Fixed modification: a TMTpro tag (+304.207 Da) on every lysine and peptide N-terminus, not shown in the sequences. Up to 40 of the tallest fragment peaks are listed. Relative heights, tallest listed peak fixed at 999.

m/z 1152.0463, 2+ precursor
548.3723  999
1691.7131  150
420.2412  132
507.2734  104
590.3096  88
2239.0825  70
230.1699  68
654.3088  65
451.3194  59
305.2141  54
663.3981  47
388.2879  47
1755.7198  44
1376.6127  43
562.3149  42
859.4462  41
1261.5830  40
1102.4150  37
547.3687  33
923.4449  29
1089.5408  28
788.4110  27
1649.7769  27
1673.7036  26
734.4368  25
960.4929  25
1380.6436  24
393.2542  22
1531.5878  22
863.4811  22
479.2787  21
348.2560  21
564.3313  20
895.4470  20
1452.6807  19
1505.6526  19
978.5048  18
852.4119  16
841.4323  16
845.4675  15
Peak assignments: y2+ 548.3723, b14-CH4SO+ 1691.7131, b1+ 420.2412, b2+ 507.2734, b3-CH4SO+ 590.3096, b3+ 654.3088, y1+ 451.3194, whole tag 305.2141, y3+ 663.3981, b14+ 1755.7198, b11-CH4SO+ 1376.6127, b6-CH4SO+ 859.4462, y9-H2O+ 1261.5830, b6+ 923.4449, b8-CH4SO+ 1089.5408, b5-CH4SO+ 788.4110, y13+ 1649.7769, y4+ 734.4368, y6-H2O+ 960.4929, y10+ 1380.6436, y5+ 863.4811, a2+ 479.2787, a6+ 895.4470, b12-CH4SO+ 1505.6526, y6+ 978.5048, b5+ 852.4119, y5-H2O+ 845.4675
Likeliest peptide: DSM[Oxidation]PTATEGDDEADPK
Estimated confidence: 0.99
Other contenders: none
Elemental formula: C82[13C]14H153N19[15N]4O39S
Calculated mass: 2302.0768 Da
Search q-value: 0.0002
Source protein: Selenocysteine-specific elongation factor (Eefsec, Q9JHW4)
Protein's organism: Mus musculus
Observed mass: 2302.078 Da
Residues the ladder does not order: P4-T5, T7-D10

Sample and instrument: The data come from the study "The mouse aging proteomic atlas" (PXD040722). This sample is of Mus musculus origin. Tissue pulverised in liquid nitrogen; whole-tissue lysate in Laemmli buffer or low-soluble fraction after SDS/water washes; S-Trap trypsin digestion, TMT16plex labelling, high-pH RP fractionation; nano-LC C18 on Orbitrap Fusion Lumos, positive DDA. Sample conditions: strain: C57BL/6J; genotype: wild type; mixed in run: ages 6, 15, 24 and 30 months. The protease used was trypsin. Acquisition instrument: Orbitrap Fusion Lumos.